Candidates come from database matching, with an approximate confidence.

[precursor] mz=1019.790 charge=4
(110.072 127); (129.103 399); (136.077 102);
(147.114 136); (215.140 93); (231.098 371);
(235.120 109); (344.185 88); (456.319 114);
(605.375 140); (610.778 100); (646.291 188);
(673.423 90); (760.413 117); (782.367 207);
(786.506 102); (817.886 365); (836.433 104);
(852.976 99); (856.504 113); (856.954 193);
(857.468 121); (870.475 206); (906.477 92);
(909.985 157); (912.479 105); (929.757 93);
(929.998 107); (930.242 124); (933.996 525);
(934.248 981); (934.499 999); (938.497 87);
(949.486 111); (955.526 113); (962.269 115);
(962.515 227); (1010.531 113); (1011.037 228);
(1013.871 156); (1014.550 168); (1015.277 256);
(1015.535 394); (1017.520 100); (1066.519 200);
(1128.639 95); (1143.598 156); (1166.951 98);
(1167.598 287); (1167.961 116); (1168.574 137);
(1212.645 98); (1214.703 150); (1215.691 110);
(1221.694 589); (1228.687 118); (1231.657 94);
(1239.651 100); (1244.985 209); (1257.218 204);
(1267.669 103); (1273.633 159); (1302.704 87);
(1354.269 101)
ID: TEIPHANDTSFGVGHAPLSTTEKIVLETEKLLNSDALK - possible
Measured neutral mass: 4075.131 Da
Annotated peaks: 110.072 imm. H, 129.103 y(1)-H2O, 147.114 y(1), 231.098 b(2), 344.185 b(3), 760.413 y(7), 782.367 b(15)++, 817.886 b(16)++, 933.996 y(35)++++, 934.248 y(35)++++ 13C, 934.499 y(35)++++ 13C2, 962.269 y(36)++++, 962.515 y(36)++++ 13C, 1015.277 prec-H2O++++, 1015.535 prec-NH3++++, 1166.951 y(33)+++, 1212.645 y(34)+++, 1221.694 y(22)++, 1244.985 y(35)+++, 1257.218 y(23)++, 1354.269 y(25)++

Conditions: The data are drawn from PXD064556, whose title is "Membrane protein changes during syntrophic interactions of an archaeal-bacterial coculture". The study's record names Nitratidesulfovibrio vulgaris str. Hildenborough and Methanococcus maripaludis S2. The sample: treatment: monoculture; material: whole cells; medium: CCMA medium, anaerobic, 37 °C; time: stationary phase. Proteolysis was carried out with trypsin. Instrument: Orbitrap Exploris 480 (fragmentation by HCD).